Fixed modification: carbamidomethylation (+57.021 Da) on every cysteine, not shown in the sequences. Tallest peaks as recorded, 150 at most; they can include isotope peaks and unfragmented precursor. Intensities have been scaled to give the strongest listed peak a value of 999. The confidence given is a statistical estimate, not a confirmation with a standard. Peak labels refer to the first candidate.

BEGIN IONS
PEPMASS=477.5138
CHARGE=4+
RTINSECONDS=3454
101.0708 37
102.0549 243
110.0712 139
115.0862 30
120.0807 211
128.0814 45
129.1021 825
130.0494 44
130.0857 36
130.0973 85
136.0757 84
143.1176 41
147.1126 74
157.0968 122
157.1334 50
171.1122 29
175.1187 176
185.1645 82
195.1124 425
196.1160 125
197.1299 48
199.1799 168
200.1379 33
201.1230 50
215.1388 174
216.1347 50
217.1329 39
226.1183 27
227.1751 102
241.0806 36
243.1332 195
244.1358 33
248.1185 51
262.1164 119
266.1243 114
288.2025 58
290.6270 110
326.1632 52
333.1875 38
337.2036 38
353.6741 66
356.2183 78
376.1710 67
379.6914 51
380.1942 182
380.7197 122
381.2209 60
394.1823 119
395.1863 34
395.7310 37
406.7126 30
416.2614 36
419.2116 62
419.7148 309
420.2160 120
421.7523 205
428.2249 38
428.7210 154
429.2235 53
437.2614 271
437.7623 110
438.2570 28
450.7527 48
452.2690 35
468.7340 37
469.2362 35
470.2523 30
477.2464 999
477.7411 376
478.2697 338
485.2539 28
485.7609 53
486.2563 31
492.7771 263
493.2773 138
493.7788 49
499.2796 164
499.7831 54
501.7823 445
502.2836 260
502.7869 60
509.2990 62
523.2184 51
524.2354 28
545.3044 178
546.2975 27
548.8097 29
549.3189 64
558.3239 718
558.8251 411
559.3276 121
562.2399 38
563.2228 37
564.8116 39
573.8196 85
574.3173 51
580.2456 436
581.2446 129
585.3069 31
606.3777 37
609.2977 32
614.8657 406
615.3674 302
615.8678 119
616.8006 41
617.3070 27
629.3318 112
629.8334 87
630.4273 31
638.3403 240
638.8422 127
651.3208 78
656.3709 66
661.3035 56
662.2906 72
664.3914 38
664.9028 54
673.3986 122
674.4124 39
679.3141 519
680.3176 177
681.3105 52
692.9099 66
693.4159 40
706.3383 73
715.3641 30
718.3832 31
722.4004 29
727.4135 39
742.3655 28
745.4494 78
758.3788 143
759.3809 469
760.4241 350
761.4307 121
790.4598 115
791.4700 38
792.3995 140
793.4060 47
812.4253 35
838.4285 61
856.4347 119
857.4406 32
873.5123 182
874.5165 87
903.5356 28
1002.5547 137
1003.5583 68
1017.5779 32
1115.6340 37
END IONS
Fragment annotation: 175.12: y1 +R, 288.20: y2 +I, 416.26: y3 +Q, 545.30: y4 +E, 673.40: y5 +K, 337.20: y5(2+), 760.42: y6 +S, 380.72: y6(2+), 873.51: y7 +L, 437.26: y7(2+), 1002.55: y8 +E, 501.78: y8(2+), 1115.63: y9 +L, 558.32: y9(2+), 614.87: y10(2+) +I, 692.91: y12(2+) +GV, 266.12: b2 +HQ, 394.18: b3 +Q, 262.12: b4(2+) +E, 580.25: b5 +G, 290.63: b5(2+), 679.31: b6 +V, 792.40: b7 +I, 656.37: y5-NH3, 492.78: y8-H2O(2+), 549.32: y9-H2O(2+), 376.17: b3-H2O, 562.24: b5-H2O, 563.22: b5-NH3, 661.30: b6-H2O, 662.29: b6-NH3, 651.32: a6, 129.10: internal GV-CO, 157.10: internal GV, 199.18: internal IL-CO, 201.12: internal LS, 215.14: internal LE-CO, 216.13: internal SK, 227.18: internal IL, 243.13: internal LE, 356.22: internal ILE, 101.07: immonium Q, 102.05: immonium E, 110.07: immonium H, 244.14: internal LE M+1, 381.22: y6(2+) M+1, 395.19: b3 M+1, 437.76: y7(2+) M+1, 493.28: y8-H2O(2+) M+1, 493.78: y8-H2O(2+) M+2, 502.28: y8(2+) M+1, 502.79: y8(2+) M+2, 558.83: y9(2+) M+1, 559.33: y9(2+) M+2, 581.24: b5 M+1, 615.37: y10(2+) M+1, 615.87: y10(2+) M+2, 680.32: b6 M+1, 693.42: y12(2+) M+1, 761.43: y6 M+1, 793.41: b7 M+1, 874.52: y7 M+1, 1003.56: y8 M+1
Potential peptides:
  HQQEGVILELSKEQIR 0.99
PTMs: none | Chemical formula: C82H139N25O27 | Precursor neutral mass: 1906.026 Da | Residues whose order the peaks leave open: H1-Q2

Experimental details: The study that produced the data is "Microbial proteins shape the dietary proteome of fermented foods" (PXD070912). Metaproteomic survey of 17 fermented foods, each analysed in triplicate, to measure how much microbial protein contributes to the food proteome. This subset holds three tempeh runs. Experimental condition: material: tempeh; extract: SDS lysate, S-Trap tryptic peptides. enzyme=trypsin. Data were collected with HCD fragmentation on Orbitrap Exploris 480.